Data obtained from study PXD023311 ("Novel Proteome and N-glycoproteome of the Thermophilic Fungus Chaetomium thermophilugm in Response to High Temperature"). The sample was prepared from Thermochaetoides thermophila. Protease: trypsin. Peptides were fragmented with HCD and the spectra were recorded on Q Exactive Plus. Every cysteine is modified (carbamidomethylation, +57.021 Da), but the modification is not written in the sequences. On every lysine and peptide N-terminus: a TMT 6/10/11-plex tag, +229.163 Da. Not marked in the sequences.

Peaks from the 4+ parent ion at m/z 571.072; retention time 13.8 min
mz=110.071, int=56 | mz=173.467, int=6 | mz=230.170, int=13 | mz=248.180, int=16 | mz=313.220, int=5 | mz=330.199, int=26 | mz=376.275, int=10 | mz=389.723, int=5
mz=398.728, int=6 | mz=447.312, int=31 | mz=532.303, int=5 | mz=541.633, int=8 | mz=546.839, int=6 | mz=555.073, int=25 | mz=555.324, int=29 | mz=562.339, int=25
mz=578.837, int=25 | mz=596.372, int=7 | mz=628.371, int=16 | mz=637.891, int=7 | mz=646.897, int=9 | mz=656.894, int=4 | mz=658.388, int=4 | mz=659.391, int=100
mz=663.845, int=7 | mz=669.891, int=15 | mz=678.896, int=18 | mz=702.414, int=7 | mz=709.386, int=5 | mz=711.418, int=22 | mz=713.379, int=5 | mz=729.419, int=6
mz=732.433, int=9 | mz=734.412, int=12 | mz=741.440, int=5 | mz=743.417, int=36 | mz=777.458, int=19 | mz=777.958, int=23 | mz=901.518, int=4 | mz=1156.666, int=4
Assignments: 376.275 -> y1 +K, 447.312 -> y2 +A, 562.339 -> y3 +D, 659.391 -> y4 +P, 330.199 -> y4++, 398.728 -> y5++ +H, 663.845 -> y11++, 713.379 -> y12++ +V, 1156.666 -> b9, 578.837 -> b9++, 628.371 -> b10++ +V, 678.896 -> b11++ +T, 743.417 -> b12++ +E, 541.633 -> b13+++ +H, 389.723 -> y5-H2O++, 669.891 -> b11-H2O++, 734.412 -> b12-H2O++, 555.073 -> prec-CH4SO++++, 110.071 -> Imm-H, 230.170 -> tag ion, 555.324 -> prec-CH4SO++++ M+1
Top hit: RPM[Oxidation]IIVGSGVTEHPDAK (very high)
Organism: Chaetomium thermophilum
Precursor neutral mass: 2280.259 Da
Residues the ladder does not order: R1-I5, G7-G9